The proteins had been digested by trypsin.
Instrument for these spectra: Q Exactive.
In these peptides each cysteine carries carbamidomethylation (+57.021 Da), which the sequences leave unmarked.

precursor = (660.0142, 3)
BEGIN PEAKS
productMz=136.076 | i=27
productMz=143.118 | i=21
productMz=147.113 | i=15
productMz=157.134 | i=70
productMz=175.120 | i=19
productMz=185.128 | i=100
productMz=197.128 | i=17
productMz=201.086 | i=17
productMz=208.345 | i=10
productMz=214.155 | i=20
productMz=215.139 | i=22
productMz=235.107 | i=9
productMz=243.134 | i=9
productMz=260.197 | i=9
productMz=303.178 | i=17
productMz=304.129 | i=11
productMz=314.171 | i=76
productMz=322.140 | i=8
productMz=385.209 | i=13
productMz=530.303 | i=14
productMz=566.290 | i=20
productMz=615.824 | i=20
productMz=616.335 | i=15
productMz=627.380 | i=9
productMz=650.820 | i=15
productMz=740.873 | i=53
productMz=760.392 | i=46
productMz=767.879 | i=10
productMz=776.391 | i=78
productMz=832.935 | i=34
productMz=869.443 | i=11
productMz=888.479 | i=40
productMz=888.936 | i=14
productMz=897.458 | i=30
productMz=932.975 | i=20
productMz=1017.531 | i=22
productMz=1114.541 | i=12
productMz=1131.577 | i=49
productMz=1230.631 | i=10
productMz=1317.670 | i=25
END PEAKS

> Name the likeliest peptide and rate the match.
* LAEIAYSVNEKTENIGAR (firm)

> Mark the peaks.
{"y1": 175.120, "y3": 303.178, "y5": 530.303, "y7": 760.392, "y8": 888.479, "y9": 1017.531, "y10": 1131.577, "y10 2+": 566.290, "y11": 1230.631, "y11 2+": 615.824, "y12": 1317.670, "y13 2+": 740.873, "y14 2+": 776.391, "y15 2+": 832.935, "y16 2+": 897.458, "y17 2+": 932.975, "b2": 185.128, "b3": 314.171, "y10-NH3": 1114.541, "y12-NH3 2+": 650.820, "y14-NH3 2+": 767.879, "y16-NH3 2+": 888.936, "a2": 157.134, "internal-AE": 201.086, "internal-EI-CO": 215.139, "internal-AY": 235.107, "internal-EI": 243.134, "internal-AYS-H2O": 304.129, "internal-AYS": 322.140, "internal-AEIA": 385.209, "Y immonium": 136.076}

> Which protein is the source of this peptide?
ATP-dependent protease ATPase subunit HslU (hslU, A0A2S8J5D2, Burkholderia cepacia), residues 380 to 397.

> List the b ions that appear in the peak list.
b2 and b3.

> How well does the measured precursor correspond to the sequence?
Taking 660.0128 as the calculated m/z, the error equals +2.0 ppm.

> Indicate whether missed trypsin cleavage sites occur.
1 missed: after K11.